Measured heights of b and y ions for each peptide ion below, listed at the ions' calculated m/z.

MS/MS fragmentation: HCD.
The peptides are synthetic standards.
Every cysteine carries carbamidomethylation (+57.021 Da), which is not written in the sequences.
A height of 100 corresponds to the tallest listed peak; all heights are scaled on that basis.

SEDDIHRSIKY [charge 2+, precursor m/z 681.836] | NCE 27
182.081: 13% (y_1);
217.082: 13% (b_2);
310.176: 28% (y_2);
332.109: 6% (b_3);
447.136: 15% (b_4);
458.772: 6% (y_7²⁺);
516.285: 23% (y_8²⁺);
527.252: 8% (b_9²⁺);
573.799: 29% (y_9²⁺);
591.299: 100% (b_10²⁺);
666.393: 14% (y_5);
803.452: 20% (y_6);
853.380: 7% (b_7);
916.536: 10% (y_7);
1053.496: 46% (b_9);
1146.590: 14% (y_9)

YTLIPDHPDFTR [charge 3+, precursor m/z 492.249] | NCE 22
265.118: 20% (b_2);
318.161: 2% (y_5²⁺);
378.202: 4% (b_3);
386.690: 4% (y_6²⁺);
491.286: 2% (b_4);
492.730: 100% (y_8²⁺);
549.272: 24% (y_9²⁺);
605.814: 44% (y_10²⁺);
635.315: 5% (y_5);
656.338: 15% (y_11²⁺);
984.453: 5% (y_8)

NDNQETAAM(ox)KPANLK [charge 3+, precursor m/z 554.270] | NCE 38
147.113: 32% (y_1);
230.077: 28% (b_2);
260.197: 12% (y_2);
271.668: 2% (y_5²⁺);
335.716: 3% (y_6²⁺);
344.120: 7% (b_3);
374.240: 9% (y_3);
409.234: 7% (y_7²⁺);
444.752: 13% (y_8²⁺);
445.277: 8% (y_4);
480.271: 12% (y_9²⁺);
530.795: 16% (y_10²⁺);
542.330: 100% (y_5);
595.316: 3% (y_11²⁺);
670.425: 23% (y_6);
773.880: 3% (y_14²⁺);
817.460: 12% (y_7);
888.497: 16% (y_8);
959.534: 10% (y_9);
1060.582: 9% (y_10);
1189.625: 3% (y_11)

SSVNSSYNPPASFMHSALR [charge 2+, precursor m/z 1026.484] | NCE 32
175.071: 2% (b_2);
175.119: 5% (y_1);
359.240: 2% (y_3);
388.183: 4% (b_4);
446.272: 6% (y_4);
475.215: 4% (b_5);
558.785: 5% (y_10²⁺);
562.247: 2% (b_6);
583.331: 5% (y_5);
607.311: 27% (y_11²⁺);
714.372: 4% (y_6);
861.440: 4% (y_7);
948.472: 8% (y_8);
1019.509: 3% (y_9);
1116.562: 22% (y_10);
1213.615: 100% (y_11);
1327.658: 24% (y_12);
1490.721: 8% (y_13);
1577.753: 5% (y_14);
1664.785: 2% (y_15)